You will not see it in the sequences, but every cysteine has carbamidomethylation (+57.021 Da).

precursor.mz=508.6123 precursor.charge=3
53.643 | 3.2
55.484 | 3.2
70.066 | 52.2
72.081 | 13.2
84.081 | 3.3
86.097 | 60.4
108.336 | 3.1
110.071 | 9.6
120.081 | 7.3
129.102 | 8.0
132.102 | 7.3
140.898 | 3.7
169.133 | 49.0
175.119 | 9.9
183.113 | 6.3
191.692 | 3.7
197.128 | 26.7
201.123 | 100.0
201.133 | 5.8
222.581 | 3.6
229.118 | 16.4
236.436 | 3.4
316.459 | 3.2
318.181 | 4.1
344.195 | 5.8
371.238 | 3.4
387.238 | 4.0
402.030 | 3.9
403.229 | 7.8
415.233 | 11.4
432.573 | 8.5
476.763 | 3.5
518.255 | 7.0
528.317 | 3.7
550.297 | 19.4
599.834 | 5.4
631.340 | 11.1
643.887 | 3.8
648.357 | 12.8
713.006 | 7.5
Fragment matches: 175.119 is y1 | 403.229 is y3 | 518.255 is y4 | 631.340 is y5 | 476.763 is y8++ | 550.297 is y9++ | 599.834 is y10++ | 648.357 is y11++ | 432.573 is y11+++ | 229.118 is b2 | 201.123 is a2 | 169.133 is internal PV-CO | 197.128 is internal PV | 318.181 is internal VFA | 344.195 is internal PVF | 415.233 is internal PVFA | 528.317 is internal PVFAL | 70.066 is immonium P | 72.081 is immonium V | 86.097 is immonium L/I | 110.071 is immonium H | 120.081 is immonium F
Peptide: DLPVFALHLDLDR
Est. probability: 0.99
Other candidates: none
Mods: none; Calculated monoisotopic mass: 1522.8144 Da; Precursor error: +0.5 ppm; Protein match: 5-methyltetrahydropteroyltriglutamate--homocysteine S-methyltransferase (CNAG_01890, J9VXF1); Protein positions: 260-272; Organism: Cryptococcus neoformans

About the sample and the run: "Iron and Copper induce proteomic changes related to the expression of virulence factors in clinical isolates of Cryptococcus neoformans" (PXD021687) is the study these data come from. The sample under study is from Cryptococcus neoformans VNI. Digestion was done with trypsin. Data acquired on Q Exactive HF.